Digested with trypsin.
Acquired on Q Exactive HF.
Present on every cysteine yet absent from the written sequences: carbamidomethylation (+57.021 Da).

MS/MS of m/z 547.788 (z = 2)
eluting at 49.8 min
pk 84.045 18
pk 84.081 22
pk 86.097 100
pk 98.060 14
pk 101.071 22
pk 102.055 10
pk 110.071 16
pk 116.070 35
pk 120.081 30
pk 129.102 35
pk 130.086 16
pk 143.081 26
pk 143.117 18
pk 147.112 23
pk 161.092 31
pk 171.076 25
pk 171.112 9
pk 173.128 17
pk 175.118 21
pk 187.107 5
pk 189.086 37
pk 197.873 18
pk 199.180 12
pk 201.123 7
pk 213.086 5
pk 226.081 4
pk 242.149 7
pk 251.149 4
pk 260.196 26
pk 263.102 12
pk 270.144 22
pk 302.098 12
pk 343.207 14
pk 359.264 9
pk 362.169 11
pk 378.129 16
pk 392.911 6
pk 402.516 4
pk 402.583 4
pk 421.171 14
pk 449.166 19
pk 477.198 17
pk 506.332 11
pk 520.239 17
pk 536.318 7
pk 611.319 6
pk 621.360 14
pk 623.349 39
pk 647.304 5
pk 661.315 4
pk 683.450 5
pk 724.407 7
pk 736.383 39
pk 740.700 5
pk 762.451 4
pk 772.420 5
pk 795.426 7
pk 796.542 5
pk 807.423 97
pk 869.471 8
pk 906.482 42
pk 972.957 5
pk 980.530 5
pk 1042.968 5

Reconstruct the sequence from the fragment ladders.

Precursor (2+) at m/z 547.788: neutral mass 1093.561 Da.

y ladder, read from the C-terminal end, beginning with water plus a proton (19.018):
y1 147.112: +128.094 = K
y2 260.196: +113.084 = L/I
y3 359.264: +99.068 = V
y4 506.332: +147.068 = F
y5 621.360: +115.028 = D
y6 736.383: +115.023 = D
y7 807.423: +71.040 = A
y8 906.482: +99.059 = V
The gap from the last y ion to the whole peptide (MH+) is 188.09, which corresponds to maybe S + T; order not shown

These steps get as far as {188.09}VADDFVLK, leaving the gaps open. L stands for leucine or isoleucine, which have the same mass.

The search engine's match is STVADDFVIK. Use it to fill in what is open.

- ST: calculated 188.080, observed 188.09
Peptide mass: 1093.566 Da (calculated).

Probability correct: 99%
Peak identities: 84.08 [imm. K-NH3], 86.10 [imm. L/I], 120.08 [imm. F], 129.10 [y1-H2O], 130.09 [y1-NH3], 143.12 [internal-VA-CO], 147.11 [y1], 161.09 [a2], 171.08 [b2-H2O], 171.11 [internal-VA], 173.13 [internal-TV-CO], 189.09 [b2], 201.12 [internal-TV], 260.20 [y2], 263.10 [internal-DF], 270.14 [b3-H2O], 302.10 [internal-ADD], 359.26 [y3], 362.17 [internal-DFV], 378.13 [internal-DDF], 449.17 [internal-ADDF], 477.20 [internal-DDFV], 506.33 [y4], 621.36 [y5], 736.38 [y6], 807.42 [y7], 906.48 [y8]